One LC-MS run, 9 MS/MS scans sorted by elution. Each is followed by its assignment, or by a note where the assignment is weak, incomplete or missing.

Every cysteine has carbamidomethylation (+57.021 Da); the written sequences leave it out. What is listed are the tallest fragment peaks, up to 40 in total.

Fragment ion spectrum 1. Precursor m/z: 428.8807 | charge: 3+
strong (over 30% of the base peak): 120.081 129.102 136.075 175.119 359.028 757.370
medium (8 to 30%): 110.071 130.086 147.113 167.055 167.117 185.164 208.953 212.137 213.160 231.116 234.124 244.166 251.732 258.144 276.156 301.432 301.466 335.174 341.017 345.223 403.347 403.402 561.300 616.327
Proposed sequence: unassigned

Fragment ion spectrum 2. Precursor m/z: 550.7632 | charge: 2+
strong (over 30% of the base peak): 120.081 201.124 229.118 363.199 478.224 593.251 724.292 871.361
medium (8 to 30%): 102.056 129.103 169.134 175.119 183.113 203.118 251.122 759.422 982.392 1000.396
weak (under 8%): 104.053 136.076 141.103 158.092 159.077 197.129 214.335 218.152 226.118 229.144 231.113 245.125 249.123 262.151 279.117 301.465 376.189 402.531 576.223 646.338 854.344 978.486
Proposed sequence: KTFNTCSSR
How sure: 70%
Close rivals: none close
Assigned peaks: {"y1": 175.119, "y2": 262.151, "y6": 724.292, "y7": 871.361, "y1-NH3": 158.092, "y2-NH3": 245.125, "y7-NH3": 854.344, "Imm-F": 120.081}
Looks chimeric with: VEFMDDTSR [z=2] - b2 229.118, y3 363.199, b3 376.189, y4 478.224, y5 593.251

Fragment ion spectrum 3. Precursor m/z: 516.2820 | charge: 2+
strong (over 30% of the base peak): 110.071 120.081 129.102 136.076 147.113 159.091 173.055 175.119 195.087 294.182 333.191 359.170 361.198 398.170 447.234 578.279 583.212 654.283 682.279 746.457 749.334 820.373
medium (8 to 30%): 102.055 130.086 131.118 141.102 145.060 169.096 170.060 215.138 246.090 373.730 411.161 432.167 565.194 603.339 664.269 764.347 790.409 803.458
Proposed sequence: LQSFYVFK
How sure: 60%
Close rivals: none close
Assigned peaks: {"y1": 147.113, "y2": 294.182, "y6": 790.409, "y1-H2O": 129.102, "y1-NH3": 130.086, "Imm-F": 120.081, "Imm-Y": 136.076}
Looks chimeric with: HGTDDGVVWMNWK [z=3] - b2 195.087, y2 333.191, b4 411.161, y3 447.234, y4 578.279, b6 583.212, b7 682.279

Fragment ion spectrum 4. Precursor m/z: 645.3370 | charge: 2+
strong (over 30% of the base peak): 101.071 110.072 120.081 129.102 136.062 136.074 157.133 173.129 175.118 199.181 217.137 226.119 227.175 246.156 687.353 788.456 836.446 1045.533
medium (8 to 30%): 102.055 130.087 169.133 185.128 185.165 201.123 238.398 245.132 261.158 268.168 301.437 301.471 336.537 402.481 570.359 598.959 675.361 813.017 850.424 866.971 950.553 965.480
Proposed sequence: LMEQLANLAMR
How sure: 30%
Close rivals: LMEQLANIAMR 30%
Assigned peaks, taking the likeliest candidate: {"y1": 175.118, "y6": 675.361, "y7": 788.456, "y9": 1045.533, "b2": 245.132, "a2": 217.137, "Imm-Q": 101.071, "Imm-E": 102.055}

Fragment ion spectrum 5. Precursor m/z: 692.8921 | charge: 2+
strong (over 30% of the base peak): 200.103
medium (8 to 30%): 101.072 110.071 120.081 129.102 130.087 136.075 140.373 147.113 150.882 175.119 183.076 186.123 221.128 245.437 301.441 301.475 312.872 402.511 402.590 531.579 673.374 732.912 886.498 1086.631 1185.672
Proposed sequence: AQVSLNVLNDLAK
How sure: 90%
Close rivals: none close
Assigned peaks: {"y1": 147.113, "y8": 886.498, "y11": 1185.672, "b2": 200.103, "y1-H2O": 129.102, "y1-NH3": 130.087, "b2-NH3": 183.076, "Imm-Q": 101.072}

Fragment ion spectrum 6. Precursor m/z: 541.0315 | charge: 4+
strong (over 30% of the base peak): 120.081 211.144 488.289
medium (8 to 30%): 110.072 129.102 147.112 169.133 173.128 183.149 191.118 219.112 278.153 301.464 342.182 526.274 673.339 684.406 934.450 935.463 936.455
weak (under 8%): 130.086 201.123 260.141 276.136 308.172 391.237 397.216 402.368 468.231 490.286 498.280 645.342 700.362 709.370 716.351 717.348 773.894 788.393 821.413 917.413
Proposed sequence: SLLSDVEELAERETQASRK
How sure: 60%
Close rivals: none close
Assigned peaks: {"y1": 147.112, "y12(2+)": 709.370, "y13(2+)": 773.894, "b2": 201.123, "y1-H2O": 129.102, "y1-NH3": 130.086, "y12-H2O(2+)": 700.362, "a2": 173.128}
Looks chimeric with: FAGLHFFNPVPLMK [z=3] - b2 219.112, b3 276.136, y2 278.153, y3 391.237, y4 488.289, b5 526.274

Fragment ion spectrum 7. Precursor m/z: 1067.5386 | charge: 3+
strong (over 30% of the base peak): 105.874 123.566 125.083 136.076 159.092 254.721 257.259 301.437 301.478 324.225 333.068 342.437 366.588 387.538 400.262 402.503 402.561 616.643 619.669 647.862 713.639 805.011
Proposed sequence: none found

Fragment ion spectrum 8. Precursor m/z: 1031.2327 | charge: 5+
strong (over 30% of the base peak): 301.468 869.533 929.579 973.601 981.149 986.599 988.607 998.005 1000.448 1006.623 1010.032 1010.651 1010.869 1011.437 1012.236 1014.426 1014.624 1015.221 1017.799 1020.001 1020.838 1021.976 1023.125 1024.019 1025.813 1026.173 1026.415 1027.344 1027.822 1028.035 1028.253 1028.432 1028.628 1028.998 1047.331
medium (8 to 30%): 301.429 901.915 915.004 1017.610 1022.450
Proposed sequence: unassigned

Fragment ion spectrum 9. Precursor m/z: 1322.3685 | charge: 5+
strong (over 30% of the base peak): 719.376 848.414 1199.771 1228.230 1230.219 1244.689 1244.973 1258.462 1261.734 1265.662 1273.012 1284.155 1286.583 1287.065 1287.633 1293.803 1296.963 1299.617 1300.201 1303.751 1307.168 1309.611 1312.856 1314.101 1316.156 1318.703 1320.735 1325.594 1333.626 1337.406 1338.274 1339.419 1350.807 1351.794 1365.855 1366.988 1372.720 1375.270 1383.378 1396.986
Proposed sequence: unidentified

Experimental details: The sample analysed here came from Sus scrofa domesticus. Proteins were cut into peptides with trypsin. Peptides were fragmented with HCD and the spectra were recorded on Q Exactive HF.